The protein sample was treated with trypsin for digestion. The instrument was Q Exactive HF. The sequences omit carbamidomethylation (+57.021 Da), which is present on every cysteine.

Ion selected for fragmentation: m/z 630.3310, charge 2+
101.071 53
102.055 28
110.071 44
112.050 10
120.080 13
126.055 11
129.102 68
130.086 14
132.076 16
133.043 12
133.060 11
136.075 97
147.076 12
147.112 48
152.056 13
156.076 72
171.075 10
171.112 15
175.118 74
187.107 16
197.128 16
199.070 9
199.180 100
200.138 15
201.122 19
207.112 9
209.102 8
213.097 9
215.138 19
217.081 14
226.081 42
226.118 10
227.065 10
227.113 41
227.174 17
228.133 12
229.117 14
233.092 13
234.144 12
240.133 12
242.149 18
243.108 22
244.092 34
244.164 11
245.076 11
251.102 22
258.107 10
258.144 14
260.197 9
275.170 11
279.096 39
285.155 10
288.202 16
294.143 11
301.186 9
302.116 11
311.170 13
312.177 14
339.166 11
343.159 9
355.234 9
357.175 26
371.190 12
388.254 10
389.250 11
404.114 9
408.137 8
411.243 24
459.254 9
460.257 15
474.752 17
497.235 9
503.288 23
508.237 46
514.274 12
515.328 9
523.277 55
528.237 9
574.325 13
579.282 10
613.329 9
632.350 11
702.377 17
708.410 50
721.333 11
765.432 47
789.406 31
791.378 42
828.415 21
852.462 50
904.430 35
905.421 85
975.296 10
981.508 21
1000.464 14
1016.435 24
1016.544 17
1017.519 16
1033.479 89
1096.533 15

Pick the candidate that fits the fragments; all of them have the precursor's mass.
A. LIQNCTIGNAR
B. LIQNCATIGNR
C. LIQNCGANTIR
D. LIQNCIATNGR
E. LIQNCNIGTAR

C - LIQNCGANTIR. Matched b and y fragment ions: 6 for A, 6 for B, 10 for C, 6 for D and 6 for E.

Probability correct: 99%
Identified fragments:
mz,ion
101.07,imm(Q)
133.04,imm(C(cam))
175.12,y1
199.18,a2
227.17,b2
243.11,internal GAN
288.20,y2
355.23,b3
389.25,y3
503.29,y4
508.24,y9-H2O 2+
574.33,y5
791.38,y7
905.42,y8
1033.48,y9